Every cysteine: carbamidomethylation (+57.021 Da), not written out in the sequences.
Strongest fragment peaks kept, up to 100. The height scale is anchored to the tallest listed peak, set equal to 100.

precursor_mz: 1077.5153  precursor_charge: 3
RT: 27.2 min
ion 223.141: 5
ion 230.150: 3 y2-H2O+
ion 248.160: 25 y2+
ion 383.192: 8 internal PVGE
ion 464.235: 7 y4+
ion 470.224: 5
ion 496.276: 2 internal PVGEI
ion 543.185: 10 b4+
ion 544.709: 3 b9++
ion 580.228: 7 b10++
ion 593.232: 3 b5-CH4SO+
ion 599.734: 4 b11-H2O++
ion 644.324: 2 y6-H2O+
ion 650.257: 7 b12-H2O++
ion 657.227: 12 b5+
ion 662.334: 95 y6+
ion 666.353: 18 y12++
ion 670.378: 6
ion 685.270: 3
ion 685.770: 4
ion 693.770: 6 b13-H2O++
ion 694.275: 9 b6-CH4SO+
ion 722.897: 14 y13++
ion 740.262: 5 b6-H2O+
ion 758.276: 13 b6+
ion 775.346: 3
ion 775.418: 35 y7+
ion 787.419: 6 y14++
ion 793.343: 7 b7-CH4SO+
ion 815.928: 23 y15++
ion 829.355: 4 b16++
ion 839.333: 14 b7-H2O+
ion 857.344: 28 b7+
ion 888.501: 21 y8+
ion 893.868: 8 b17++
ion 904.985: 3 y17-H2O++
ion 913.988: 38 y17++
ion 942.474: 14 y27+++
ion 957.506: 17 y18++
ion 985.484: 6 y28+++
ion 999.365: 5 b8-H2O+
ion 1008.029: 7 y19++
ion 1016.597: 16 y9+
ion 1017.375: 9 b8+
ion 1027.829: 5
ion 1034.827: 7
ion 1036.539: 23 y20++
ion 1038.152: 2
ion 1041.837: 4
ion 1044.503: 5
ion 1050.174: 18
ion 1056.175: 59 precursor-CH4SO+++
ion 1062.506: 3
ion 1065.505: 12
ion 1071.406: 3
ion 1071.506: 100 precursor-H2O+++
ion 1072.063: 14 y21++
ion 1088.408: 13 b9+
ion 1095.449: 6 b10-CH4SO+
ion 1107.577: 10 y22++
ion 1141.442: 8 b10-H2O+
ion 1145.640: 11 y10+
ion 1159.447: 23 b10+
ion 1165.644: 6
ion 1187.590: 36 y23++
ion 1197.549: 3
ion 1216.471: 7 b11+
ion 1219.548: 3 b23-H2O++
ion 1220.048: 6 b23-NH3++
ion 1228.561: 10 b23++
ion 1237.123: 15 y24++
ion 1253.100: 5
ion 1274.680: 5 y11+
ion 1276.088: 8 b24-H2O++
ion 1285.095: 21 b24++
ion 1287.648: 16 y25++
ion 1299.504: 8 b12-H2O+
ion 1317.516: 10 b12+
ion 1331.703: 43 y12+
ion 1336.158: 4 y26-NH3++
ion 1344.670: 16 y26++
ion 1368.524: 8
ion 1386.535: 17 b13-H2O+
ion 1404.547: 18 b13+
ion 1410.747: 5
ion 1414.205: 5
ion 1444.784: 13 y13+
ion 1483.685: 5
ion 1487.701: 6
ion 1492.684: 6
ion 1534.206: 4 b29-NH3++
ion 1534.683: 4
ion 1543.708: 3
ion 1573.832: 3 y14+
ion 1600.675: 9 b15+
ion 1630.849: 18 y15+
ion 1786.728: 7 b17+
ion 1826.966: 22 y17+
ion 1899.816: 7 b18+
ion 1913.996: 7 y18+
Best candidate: EM[+15.9949]EHNTVCAAGTSPVGEIGEEKILPTSETK 99%
PTMs: oxidation on M2
Chemical formula: C134H220N36O52S2
Monoisotopic mass: 3229.5119 Da
Mass error: +3.8 ppm
Source protein: Protein SON (SON, P18583)
Position in protein: 1544-1573

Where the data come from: Sample species: Homo sapiens. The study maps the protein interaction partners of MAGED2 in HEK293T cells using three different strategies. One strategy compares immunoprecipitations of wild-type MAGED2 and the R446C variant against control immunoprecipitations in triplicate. Sample details: strain: HEK293T; material: cells. Digested with trypsin. Which fragmentation method? HCD.